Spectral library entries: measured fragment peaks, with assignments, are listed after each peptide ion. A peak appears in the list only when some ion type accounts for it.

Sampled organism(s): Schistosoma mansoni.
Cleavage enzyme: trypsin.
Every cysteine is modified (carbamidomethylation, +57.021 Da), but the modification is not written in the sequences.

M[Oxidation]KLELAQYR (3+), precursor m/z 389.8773
m/z 84.0447 intensité 0.173 "Imm-E-H2O"
m/z 84.0809 intensité 0.343 "Imm-K-NH3"
m/z 86.0968 intensité 1.000 "Imm-L/I"
m/z 101.0713 intensité 0.071 "Imm-Q"
m/z 102.0549 intensité 0.097 "Imm-E"
m/z 112.0869 intensité 0.051 "Imm-R-NH3"
m/z 136.0754 intensité 0.434 "Imm-Y"
m/z 158.0919 intensité 0.133 "y1-NH3+"
m/z 175.1185 intensité 0.328 "y1+"
m/z 276.1357 intensité 0.050 "b2+"
m/z 321.1538 intensité 0.056 "y2-NH3+"
m/z 338.1818 intensité 0.154 "y2+"
m/z 448.2278 intensité 0.032 "y3-H2O+"
m/z 449.2143 intensité 0.109 "y3-NH3+"
m/z 466.2402 intensité 0.238 "y3+"
m/z 518.2620 intensité 0.067 "b4+"
m/z 520.2498 intensité 0.046 "y4-NH3+"
m/z 537.2778 intensité 0.192 "y4+"
m/z 631.3492 intensité 0.029 "b5+"
m/z 650.3629 intensité 0.027 "y5+"
Est. probability: 0.99